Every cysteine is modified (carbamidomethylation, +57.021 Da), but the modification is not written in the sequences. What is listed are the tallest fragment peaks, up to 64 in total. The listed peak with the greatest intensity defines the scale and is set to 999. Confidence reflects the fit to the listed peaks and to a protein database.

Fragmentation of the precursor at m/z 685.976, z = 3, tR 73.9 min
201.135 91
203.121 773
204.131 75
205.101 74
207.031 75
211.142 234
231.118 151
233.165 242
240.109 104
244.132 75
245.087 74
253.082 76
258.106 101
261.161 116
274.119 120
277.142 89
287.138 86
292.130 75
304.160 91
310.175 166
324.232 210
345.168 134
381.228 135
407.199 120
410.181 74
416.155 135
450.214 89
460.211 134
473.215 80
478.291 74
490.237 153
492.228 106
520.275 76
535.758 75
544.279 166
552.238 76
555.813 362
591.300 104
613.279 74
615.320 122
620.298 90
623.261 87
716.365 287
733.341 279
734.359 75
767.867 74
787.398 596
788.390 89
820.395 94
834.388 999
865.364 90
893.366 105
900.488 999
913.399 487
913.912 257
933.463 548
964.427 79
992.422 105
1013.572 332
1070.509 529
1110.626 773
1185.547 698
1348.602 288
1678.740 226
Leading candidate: MVFGSWYDHVTGWWER
Certainty: 0.99
Chemical formula: C98H126N24O24S; Bond coverage: 10 of 15; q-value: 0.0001; Neutral mass: 2054.906 Da; Order not shown by the fragments: M1-V2, G4-W6, G12-W13, E15-R16
Peaks accounted for: {"y2": 304.16, "y3": 490.24, "y5": 733.34, "y6": 834.39, "y7": 933.46, "y8": 1070.51, "y8^2": 535.76, "y9": 1185.55, "y10": 1348.60, "y13": 1678.74, "y14^2": 913.40, "b2": 231.12, "y2-17": 287.14, "y3-17": 473.22, "a2": 203.12, "int. SW": 274.12, "int. FGS": 292.13, "int. YDH": 416.16}

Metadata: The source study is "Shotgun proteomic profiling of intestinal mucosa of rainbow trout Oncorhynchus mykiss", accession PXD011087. The biological source of the sample is Oncorhynchus mykiss. Sample conditions: material: posterior intestinal mucosa; treatment: Yersinia ruckeri biotype 1 (CSF007-82) bath exposure; time: 3 days post exposure; extract: FASP tryptic digest. Digestion of the proteins employed trypsin. Instrument = TripleTOF 5600.